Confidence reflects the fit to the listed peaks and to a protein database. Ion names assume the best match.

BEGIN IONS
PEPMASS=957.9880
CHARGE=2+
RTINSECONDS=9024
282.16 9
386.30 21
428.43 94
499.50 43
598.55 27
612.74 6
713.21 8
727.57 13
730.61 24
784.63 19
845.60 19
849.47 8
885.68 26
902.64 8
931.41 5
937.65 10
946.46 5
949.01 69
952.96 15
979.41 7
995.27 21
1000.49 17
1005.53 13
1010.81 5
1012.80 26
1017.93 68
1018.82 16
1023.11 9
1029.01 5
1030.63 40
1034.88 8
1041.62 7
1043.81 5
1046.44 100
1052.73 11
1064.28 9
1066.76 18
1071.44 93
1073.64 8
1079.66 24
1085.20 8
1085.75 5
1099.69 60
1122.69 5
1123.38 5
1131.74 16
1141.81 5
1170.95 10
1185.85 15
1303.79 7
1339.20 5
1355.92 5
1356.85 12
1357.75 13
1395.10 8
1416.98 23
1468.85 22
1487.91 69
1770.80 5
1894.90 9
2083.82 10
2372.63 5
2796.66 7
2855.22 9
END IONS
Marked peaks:
428.43,y4
499.50,y5 +A
612.74,y6 +I
727.57,y7 +D
784.63,y8 +G
885.68,y9 +T
1185.85,y13
1355.92,y15 +GI
1468.85,y16 +L
730.61,b7
845.60,b8 +D
902.64,b9 +G
1030.63,b11 +GA
1131.74,b12 +T
1303.79,b14 +GD
1416.98,b15 +I
1487.91,b16 +A
1052.73,y12-H2O
1012.80,b11-H2O
949.01,precursor-H2O++
Likeliest peptide: AFIDLGIDGGATGDIAPIAK (very strong)
PTMs: none | Theoretical neutral mass: 1914.0098 Da | Intensity explained: 43% | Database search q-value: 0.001 | Protein's organism: Desulfonema limicola | Residues whose order the peaks leave open: A1-D4, G6-I7, G10-A11, P17-K20

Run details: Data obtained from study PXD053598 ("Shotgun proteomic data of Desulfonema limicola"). Organism of origin: Desulfonema limicola str. Jadebusen. Cleavage enzyme: trypsin. Spectrometer: Bruker Daltonics amaZon series. The fragment scans are low resolution (about ±0.5 m/z).